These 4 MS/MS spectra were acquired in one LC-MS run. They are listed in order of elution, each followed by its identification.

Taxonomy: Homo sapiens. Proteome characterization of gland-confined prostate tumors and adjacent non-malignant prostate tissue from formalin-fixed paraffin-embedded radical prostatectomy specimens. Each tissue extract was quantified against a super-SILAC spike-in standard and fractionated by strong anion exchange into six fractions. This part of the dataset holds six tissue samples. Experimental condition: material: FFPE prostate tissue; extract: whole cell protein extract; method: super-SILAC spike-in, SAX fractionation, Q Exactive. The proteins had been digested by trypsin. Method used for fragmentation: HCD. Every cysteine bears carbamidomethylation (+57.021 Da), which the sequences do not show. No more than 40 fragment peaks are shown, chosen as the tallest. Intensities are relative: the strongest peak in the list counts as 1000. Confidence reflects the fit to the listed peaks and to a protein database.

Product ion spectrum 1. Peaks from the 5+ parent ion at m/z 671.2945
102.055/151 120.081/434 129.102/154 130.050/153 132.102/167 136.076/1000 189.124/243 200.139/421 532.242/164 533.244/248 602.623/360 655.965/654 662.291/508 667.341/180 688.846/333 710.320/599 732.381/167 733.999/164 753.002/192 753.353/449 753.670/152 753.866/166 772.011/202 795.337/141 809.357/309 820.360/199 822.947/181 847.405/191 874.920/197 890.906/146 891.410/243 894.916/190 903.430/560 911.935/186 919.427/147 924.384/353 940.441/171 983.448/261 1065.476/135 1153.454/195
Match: [Acetyl]-SGGRFDFDDGGAYCGGWEGGKAHGHGLCTGPK 90%
What each peak is: 102.055 [a1], 120.081 [imm. F], 129.102 [y1-18], 130.050 [b1], 136.076 [imm. Y], 200.139 [KA internal], 602.623 [y18(3+)], 655.965 [y19(3+)], 662.291 [b6], 688.846 [y14(2+)], 710.320 [y20(3+)], 733.999 [y21(3+)], 753.002 [y22(3+)], 772.011 [y23(3+)], 809.357 [b7], 874.920 [y17(2+)], 894.916 [y18-17(2+)], 903.430 [y18(2+)], 924.384 [b8], 983.448 [y19(2+)], 1153.454 [b11]

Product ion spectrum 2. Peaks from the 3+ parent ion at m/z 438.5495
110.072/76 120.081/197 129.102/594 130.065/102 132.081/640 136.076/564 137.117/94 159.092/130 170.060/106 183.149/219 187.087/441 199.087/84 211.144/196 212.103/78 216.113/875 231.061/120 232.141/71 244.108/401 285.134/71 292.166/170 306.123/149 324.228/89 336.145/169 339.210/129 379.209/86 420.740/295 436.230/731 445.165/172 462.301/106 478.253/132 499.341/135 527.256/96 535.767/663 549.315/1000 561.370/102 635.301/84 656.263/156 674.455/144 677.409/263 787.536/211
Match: GWN[Deamidated]DYKLGFGR 99%
What each peak is: 120.081 [imm. F], 136.076 [imm. Y], 159.092 [imm. W], 216.113 [a2], 231.061 [N[Deamidated]D internal], 232.141 [y2], 244.108 [b2], 292.166 [YK internal], 339.210 [y6(2+)], 379.209 [y3], 420.740 [y7(2+)], 436.230 [y4], 478.253 [y8(2+)], 527.256 [y9-17(2+)], 535.767 [y9(2+)], 549.315 [y5], 677.409 [y6]

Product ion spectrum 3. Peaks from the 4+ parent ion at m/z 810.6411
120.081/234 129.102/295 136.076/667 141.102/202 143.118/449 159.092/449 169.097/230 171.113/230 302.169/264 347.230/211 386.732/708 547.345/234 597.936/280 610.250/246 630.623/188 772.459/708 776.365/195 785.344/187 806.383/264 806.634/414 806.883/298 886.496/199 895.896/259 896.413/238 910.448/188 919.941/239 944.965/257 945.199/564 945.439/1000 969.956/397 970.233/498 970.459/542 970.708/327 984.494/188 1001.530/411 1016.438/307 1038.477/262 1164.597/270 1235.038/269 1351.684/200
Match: APYYN[Deamidated]YKDPAGHFHQVWYDNPQSISLK 90%
What each peak is: 120.081 [imm. F], 129.102 [y1-18], 136.076 [imm. Y], 141.102 [a2], 159.092 [imm. W], 169.097 [b2], 347.230 [y3], 386.732 [y7(2+)], 547.345 [y5], 610.250 [b5], 630.623 [b16(3+)], 772.459 [y7], 785.344 [b19(3+)], 806.383 [precursor-17(4+)], 806.634 [precursor-17(4+) M+1], 806.883 [precursor-17(4+) M+2], 886.496 [y8], 895.896 [b15(2+)], 945.439 [b16(2+)], 984.494 [y9-17], 1001.530 [y9], 1016.438 [b8], 1038.477 [b17(2+)], 1164.597 [y10]

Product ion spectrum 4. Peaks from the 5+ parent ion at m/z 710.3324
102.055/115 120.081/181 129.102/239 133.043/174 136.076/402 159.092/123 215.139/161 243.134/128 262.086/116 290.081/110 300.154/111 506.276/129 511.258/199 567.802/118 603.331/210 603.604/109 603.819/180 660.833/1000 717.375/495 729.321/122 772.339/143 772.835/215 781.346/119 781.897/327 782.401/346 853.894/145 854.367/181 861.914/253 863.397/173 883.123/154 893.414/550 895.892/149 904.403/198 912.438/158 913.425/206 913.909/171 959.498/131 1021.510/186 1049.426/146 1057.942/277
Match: QEMMEYRHQIQSYTCEIDALKGTNDSLMR 90%
What each peak is: 102.055 [imm. E], 133.043 [imm. C(cam)], 136.076 [imm. Y], 215.139 [EI-28 internal], 243.134 [EI internal], 262.086 [TC internal], 290.081 [CE internal], 300.154 [IDA internal], 506.276 [y4], 511.258 [y9(2+)], 567.802 [y10(2+)], 660.833 [y12(2+)], 717.375 [y13(2+)], 729.321 [b11-17(2+)], 772.339 [b12-18(2+)], 772.835 [b12-17(2+)], 781.346 [b12(2+)], 781.897 [y14(2+)], 782.401 [y14(2+) M+1], 854.367 [b13-17(2+)], 861.914 [y15(2+)], 893.414 [y8], 904.403 [b14-18(2+)], 912.438 [y16(2+)], 1021.510 [y9], 1049.426 [b16-17(2+)], 1057.942 [b16(2+)]